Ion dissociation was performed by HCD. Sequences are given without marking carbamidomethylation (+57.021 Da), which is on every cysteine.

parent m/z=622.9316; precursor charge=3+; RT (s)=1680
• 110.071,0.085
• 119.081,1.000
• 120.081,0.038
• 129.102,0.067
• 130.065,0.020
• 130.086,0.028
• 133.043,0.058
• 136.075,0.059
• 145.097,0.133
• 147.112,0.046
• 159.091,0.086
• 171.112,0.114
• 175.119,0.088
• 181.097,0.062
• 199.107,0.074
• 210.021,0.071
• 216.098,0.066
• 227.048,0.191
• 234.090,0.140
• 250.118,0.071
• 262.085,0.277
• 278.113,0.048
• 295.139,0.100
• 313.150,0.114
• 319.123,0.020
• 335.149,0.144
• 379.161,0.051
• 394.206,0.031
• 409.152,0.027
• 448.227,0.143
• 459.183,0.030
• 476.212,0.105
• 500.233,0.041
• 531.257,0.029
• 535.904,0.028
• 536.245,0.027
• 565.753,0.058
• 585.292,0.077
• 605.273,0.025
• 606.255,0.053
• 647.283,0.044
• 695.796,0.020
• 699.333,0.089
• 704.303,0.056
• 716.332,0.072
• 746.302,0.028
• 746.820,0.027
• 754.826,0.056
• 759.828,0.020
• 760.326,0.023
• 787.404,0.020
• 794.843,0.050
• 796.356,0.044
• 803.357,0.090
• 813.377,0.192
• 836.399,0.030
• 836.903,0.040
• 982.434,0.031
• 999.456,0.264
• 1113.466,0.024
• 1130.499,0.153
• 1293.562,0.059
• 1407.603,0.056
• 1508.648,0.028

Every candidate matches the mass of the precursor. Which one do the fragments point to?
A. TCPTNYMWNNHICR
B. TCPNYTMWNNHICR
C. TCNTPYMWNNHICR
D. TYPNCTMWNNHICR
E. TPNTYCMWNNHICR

Answer: A, TCPTNYMWNNHICR.

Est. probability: 99%
Ion assignments: imm. H 110.071; imm. C(cam) 133.043; imm. Y 136.075; imm. W 159.091; internal PT-CO 171.112; y1 175.119; internal PT-H2O 181.097; internal PT 199.107; internal TN 216.098; a2 234.090; internal NY-CO 250.118; b2 262.085; internal NY 278.113; internal PTN-H2O 295.139; internal PTN 313.150; y2 335.149; internal TNY 379.161; internal NYM 409.152; internal PTNY 476.212; y7^2 500.233; y12^3 535.904; y8^2 565.753; y4 585.292; y9^2 647.283; y10-NH3^2 695.796; y5 699.333; y10^2 704.303; y11^2 754.826; y12-NH3^2 794.843; y6-NH3 796.356; y12^2 803.357; y6 813.377; y7-NH3 982.434; y7 999.456; y8-NH3 1113.466; y8 1130.499; y9 1293.562; y10 1407.603; y11 1508.648